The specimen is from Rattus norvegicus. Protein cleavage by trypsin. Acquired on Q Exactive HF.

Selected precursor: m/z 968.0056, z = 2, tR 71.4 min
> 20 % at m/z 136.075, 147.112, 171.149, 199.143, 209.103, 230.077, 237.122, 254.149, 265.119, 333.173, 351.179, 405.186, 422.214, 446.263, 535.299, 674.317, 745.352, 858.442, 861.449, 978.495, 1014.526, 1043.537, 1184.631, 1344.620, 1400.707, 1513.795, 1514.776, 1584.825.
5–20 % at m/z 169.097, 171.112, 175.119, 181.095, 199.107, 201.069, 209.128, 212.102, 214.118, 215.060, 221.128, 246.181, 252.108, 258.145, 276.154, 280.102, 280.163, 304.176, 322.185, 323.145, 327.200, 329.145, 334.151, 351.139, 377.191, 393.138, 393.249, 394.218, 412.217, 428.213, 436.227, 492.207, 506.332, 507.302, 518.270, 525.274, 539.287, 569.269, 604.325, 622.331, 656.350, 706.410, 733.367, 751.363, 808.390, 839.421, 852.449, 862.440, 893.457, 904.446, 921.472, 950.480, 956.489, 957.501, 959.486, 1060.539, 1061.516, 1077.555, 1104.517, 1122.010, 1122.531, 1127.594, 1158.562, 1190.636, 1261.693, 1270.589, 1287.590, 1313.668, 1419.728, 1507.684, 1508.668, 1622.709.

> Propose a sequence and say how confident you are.
1) VNHALSEGLGVIAC[Nethylmaleimide]IGEK (prob. 0.98)

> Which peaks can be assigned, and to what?
147.112: y1 | 171.112: internal GL | 209.103: internal HA | 214.118: b2 | 252.108: internal NH | 258.145: y2-H2O | 276.154: y2 | 322.185: internal HAL | 323.145: internal NHA | 327.200: internal GLGV | 333.173: y3 | 334.151: b3-NH3 | 351.179: b3 | 394.218: a4 | 405.186: b4-NH3 | 422.214: b4 | 436.227: internal NHAL | 446.263: y4 | 507.302: a5 | 518.270: b5-NH3 | 535.299: b5 | 539.287: b11++ | 604.325: b6-H2O | 622.331: b6 | 674.317: y5 | 733.367: b7-H2O | 745.352: y6 | 751.363: b7 | 808.390: b8 | 852.449: y16-H2O++ | 858.442: y7 | 861.449: y16++ | 904.446: b9-NH3 | 921.472: b9 | 957.501: y8 | 959.486: p-NH3++ | 978.495: b10 | 1014.526: y9 | 1060.539: b11-NH3 | 1077.555: b11 | 1127.594: y10 | 1184.631: y11 | 1190.636: b12 | 1261.693: b13 | 1313.668: y12 | 1400.707: y13 | 1513.795: y14 | 1584.825: y15
Likely also present: VVNDYGEDSSYAELFVK (2+, m/z 967.96): 199.143: b2 | 246.181: y2 | 393.249: y3 | 428.213: b4 | 506.332: y4 | 706.410: y6 | 1043.537: y9 | 1158.562: y10 | 1344.620: y12 | 1507.684: y13 | 1622.709: y14